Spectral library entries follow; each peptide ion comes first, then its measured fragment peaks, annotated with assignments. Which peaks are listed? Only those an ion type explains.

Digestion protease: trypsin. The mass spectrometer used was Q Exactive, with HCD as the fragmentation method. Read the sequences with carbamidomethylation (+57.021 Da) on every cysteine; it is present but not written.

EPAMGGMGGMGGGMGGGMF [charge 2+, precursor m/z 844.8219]
104.05; 100 (immonium M)
120.08; 26 (immonium F)
161.07; 11 (internal-MG-CO)
166.09; 28 (y1)
172.07; 11 (internal-GGG)
189.07; 15 (internal-MG)
246.09; 13 (internal-MGG)
297.13; 24 (y2)
303.11; 22 (internal-GGMG)
411.17; 9 (y4)
468.19; 17 (y5)
525.21; 30 (b6-H2O)
656.25; 12 (y7)
674.27; 11 (b7)
713.28; 12 (y8)
770.30; 22 (y9)
788.30; 10 (b9)
901.34; 10 (y10)
919.35; 15 (b10)
976.36; 8 (b11)
1033.39; 7 (b12)
1072.40; 12 (b13-H2O)
1090.41; 59 (b13)
1392.51; 14 (b17)
Assignment confidence: 99%

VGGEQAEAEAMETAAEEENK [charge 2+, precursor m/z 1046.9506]
129.10; 19 (a2)
187.07; 21 (internal-GE)
214.12; 16 (b3)
244.09; 33 (internal-EN)
258.11; 15 (internal-EQ)
261.16; 24 (y2)
315.13; 20 (internal-GEQ)
315.17; 13 (a4)
343.16; 30 (b4)
372.15; 28 (internal-GGEQ)
390.20; 15 (y3)
471.22; 27 (b5)
519.24; 40 (y4)
525.23; 8 (b6-NH3)
542.26; 33 (b6)
648.29; 35 (y5)
653.29; 15 (b7-H2O)
671.30; 30 (b7)
719.32; 50 (y6)
742.34; 30 (b8)
790.36; 37 (y7)
871.38; 24 (b9)
891.41; 47 (y8)
942.42; 28 (b10)
1020.45; 48 (y9)
1037.94; 15 (precursor-H2O^2)
1151.49; 66 (y10)
1222.53; 100 (y11)
1351.57; 72 (y12)
1422.61; 84 (y13)
1551.66; 72 (y14)
1622.70; 42 (y15)
Assignment confidence: 99%

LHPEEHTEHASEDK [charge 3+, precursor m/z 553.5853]
110.07; 45 (immonium H)
129.10; 14 (y1-H2O)
130.09; 9 (y1-NH3)
147.11; 15 (y1)
199.11; 8 (internal-PE-CO)
209.10; 4 (internal-HA)
223.16; 36 (a2)
227.10; 12 (internal-PE)
251.15; 100 (b2)
262.14; 19 (y2)
356.15; 9 (internal-PEE)
478.21; 9 (y4)
493.20; 5 (internal-HPEE)
515.89; 8 (y13^3)
549.25; 10 (y5)
582.75; 7 (y10-H2O^2)
591.76; 9 (y10^2)
647.27; 5 (y11-H2O^2)
656.28; 8 (y11^2)
686.31; 10 (y6)
695.80; 22 (y12-H2O^2)
704.80; 89 (y12^2)
723.30; 4 (internal-PEEHTE)
815.35; 6 (y7)
916.40; 10 (y8)
1053.46; 6 (y9)
1182.50; 5 (y10)
Assignment confidence: 99%

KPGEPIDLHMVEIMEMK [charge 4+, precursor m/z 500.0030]
102.06; 32 (immonium E)
104.05; 60 (immonium M)
110.07; 80 (immonium H)
129.10; 61 (y1-H2O)
130.09; 30 (y1-NH3)
147.11; 75 (y1)
226.16; 24 (b2)
261.09; 33 (internal-ME)
278.15; 100 (y2)
284.12; 34 (internal-PGE)
366.18; 38 (internal-DLH)
389.19; 55 (y3-H2O)
394.21; 28 (b4-H2O)
407.20; 35 (y3)
412.22; 90 (b4)
494.27; 75 (b9^2)
497.22; 23 (internal-DLHM)
509.27; 82 (b5)
538.24; 85 (y4)
559.79; 60 (b10^2)
574.27; 32 (y9^2)
609.33; 39 (b11^2)
651.32; 25 (y5)
673.84; 78 (b12^2)
688.33; 38 (y11^2)
850.46; 29 (b8)
1010.48; 27 (y8)
Assignment confidence: 99%

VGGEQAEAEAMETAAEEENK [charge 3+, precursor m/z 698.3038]
102.06; 44 (immonium E)
104.05; 70 (immonium M)
129.10; 20 (a2)
145.10; 14 (internal-TA-CO)
173.09; 16 (internal-TA)
201.09; 34 (internal-AE)
244.09; 10 (internal-EN)
244.13; 11 (y2-NH3)
261.09; 20 (internal-ME)
261.16; 31 (y2)
272.12; 10 (internal-AEA)
343.16; 10 (b4)
372.19; 9 (y3-H2O)
390.20; 13 (y3)
471.22; 10 (b5)
519.24; 27 (y4)
542.26; 14 (b6)
630.27; 9 (y5-H2O)
631.26; 9 (y5-NH3)
648.28; 44 (y5)
653.29; 9 (b7-H2O)
671.30; 27 (b7)
719.32; 100 (y6)
742.34; 26 (b8)
790.36; 62 (y7)
871.38; 45 (b9)
891.41; 73 (y8)
924.41; 10 (b10-H2O)
942.42; 74 (b10)
1002.44; 19 (y9-H2O)
1003.43; 11 (y9-NH3)
1020.45; 35 (y9)
1073.46; 17 (b11)
1151.49; 16 (y10)
Assignment confidence: 99%